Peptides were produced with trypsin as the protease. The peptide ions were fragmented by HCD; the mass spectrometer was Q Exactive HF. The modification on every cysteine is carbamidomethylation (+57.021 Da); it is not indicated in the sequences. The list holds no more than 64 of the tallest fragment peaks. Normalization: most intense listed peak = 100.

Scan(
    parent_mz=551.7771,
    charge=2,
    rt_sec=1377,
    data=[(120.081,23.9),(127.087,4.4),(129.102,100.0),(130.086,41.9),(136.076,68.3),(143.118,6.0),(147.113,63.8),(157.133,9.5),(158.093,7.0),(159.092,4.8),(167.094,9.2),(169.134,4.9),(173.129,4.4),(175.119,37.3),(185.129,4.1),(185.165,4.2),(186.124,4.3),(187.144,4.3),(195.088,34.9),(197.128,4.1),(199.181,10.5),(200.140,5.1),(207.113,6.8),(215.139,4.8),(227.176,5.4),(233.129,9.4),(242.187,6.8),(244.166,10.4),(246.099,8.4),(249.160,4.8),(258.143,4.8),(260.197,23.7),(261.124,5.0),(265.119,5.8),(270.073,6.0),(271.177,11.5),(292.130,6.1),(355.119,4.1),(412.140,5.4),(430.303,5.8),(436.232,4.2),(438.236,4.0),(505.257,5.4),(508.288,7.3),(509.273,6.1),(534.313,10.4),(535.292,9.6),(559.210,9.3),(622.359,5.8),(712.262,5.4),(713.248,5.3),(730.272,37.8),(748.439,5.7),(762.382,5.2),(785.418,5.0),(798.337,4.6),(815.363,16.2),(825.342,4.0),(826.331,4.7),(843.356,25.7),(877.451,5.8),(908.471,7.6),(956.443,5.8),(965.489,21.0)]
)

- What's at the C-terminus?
  It is lysine (K).

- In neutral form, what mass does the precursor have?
  1101.540 Da, found by subtracting 1.00728 from the m/z and multiplying the difference by 2.

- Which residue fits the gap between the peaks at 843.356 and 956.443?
  It works out to 113.087, which fits leucine or isoleucine (L/I) (residue mass 113.084).

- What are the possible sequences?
  HGCGFNGLLK
Probability correct: 99%
Other candidates: none

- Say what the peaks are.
  120.081 -> imm. F, 129.102 -> y(1)-18, 130.086 -> y(1)-17, 147.113 -> y(1), 167.094 -> a(2), 195.088 -> b(2), 199.181 -> internal LL-28, 227.176 -> internal LL, 242.187 -> y(2)-18, 260.197 -> y(2), 355.119 -> b(3), 412.140 -> b(4), 430.303 -> y(4), 559.210 -> b(5), 712.262 -> b(7)-18, 713.248 -> b(7)-17, 730.272 -> b(7), 748.439 -> y(7), 815.363 -> a(8), 825.342 -> b(8)-18, 826.331 -> b(8)-17, 843.356 -> b(8), 908.471 -> y(8), 956.443 -> b(9), 965.489 -> y(9)

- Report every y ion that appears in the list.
  y1, y2, y4, y7, y8 and y9.

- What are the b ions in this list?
  b2, b3, b4, b5, b7, b8 and b9.